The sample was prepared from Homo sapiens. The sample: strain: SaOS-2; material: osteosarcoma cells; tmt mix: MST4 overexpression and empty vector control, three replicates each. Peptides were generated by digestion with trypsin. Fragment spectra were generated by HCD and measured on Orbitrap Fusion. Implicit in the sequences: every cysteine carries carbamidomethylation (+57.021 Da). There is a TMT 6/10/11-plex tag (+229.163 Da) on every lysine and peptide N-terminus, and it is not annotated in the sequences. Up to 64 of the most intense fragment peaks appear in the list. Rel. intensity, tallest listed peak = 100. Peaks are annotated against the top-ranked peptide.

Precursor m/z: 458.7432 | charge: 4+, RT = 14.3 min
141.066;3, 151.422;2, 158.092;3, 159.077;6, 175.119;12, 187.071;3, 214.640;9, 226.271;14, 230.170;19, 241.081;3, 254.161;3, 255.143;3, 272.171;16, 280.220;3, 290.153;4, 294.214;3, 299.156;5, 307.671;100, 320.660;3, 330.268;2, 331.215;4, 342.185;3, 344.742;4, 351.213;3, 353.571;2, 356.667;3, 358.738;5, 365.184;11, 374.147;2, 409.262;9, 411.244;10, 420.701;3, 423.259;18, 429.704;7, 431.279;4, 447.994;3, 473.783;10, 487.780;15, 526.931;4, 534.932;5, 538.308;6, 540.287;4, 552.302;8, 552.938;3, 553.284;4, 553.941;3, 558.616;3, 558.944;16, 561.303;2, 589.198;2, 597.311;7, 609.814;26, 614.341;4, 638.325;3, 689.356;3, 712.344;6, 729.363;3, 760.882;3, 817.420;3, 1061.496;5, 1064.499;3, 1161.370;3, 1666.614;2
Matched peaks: {"175.119": "y1 +R", "272.171": "y2 +P", "214.640": "y3 2+ +R", "614.341": "y5 +GE", "307.671": "y5 2+", "729.363": "y6 +N[+0.9840]", "365.184": "y6 2+", "429.704": "y7 2+ +E", "294.214": "b1 2+ +K", "358.738": "b2 2+ +E", "423.259": "b3 2+ +E", "487.780": "b4 2+ +E", "552.302": "b5 2+ +E", "609.814": "b6 2+ +N[+0.9840]", "638.325": "b7 2+ +G", "553.284": "b10 3+ +ERP", "158.092": "y1-NH3", "254.161": "y2-H2O", "255.143": "y2-NH3", "411.244": "y3-NH3", "540.287": "y4-NH3", "597.311": "y5-NH3", "299.156": "y5-NH3 2+", "420.701": "y7-H2O 2+", "159.077": "int(GE-CO)", "187.071": "int(GE)", "230.170": "whole tag"}
First choice: KEEEEN[+0.9840]GERPR 99%
Chemical formula: C70[13C]8H128N20[15N]2O28 | Calculated monoisotopic mass: 1830.9478 Da | Mass error: -2.2 ppm | Share of listed intensity explained: 67% | Taxon: Homo sapiens | Measured neutral mass: 1830.944 Da | Order not shown by the fragments: none